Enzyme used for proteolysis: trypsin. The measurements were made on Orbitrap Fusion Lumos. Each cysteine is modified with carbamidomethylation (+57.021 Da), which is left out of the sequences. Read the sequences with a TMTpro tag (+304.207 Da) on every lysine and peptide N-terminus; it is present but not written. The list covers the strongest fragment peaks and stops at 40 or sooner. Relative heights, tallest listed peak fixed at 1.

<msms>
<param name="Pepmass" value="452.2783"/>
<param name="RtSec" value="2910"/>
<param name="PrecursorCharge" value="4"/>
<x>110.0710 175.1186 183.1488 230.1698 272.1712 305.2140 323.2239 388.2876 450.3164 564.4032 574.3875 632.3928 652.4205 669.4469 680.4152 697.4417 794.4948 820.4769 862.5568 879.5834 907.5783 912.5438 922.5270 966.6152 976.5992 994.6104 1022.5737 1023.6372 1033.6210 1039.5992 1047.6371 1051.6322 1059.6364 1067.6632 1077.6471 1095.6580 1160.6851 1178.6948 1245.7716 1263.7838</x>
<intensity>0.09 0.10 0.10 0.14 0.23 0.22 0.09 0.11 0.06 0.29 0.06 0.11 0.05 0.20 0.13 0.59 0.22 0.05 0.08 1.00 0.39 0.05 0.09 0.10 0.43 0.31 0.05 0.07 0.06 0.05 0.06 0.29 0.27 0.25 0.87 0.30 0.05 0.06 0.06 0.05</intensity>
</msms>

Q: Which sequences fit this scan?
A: RVHPISTM[+15.9949]IK
Confidence: high, 99%
Close rivals: nothing close

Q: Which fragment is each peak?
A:
564.4032,y2
697.4417,b3
794.4948,b4
907.5783,b5
994.6104,b6
1095.6580,b7
680.4152,b3-NH3
976.5992,b6-H2O
1077.6471,b7-H2O
1178.6948,b8-CH4SO
669.4469,a3
879.5834,a5
966.6152,a6
1067.6632,a7
110.0710,Imm-H
305.2140,cleaved tag

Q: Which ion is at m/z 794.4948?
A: m/z 794.4948 is identified as b4, representing the first 4 residues (RVHP), charge 1+.

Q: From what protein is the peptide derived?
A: L-lactate dehydrogenase A chain (Ldha, P06151), residues 269 to 278.

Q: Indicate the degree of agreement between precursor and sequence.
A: The calculated value is m/z 452.2783, and the resulting error is -0.1 ppm.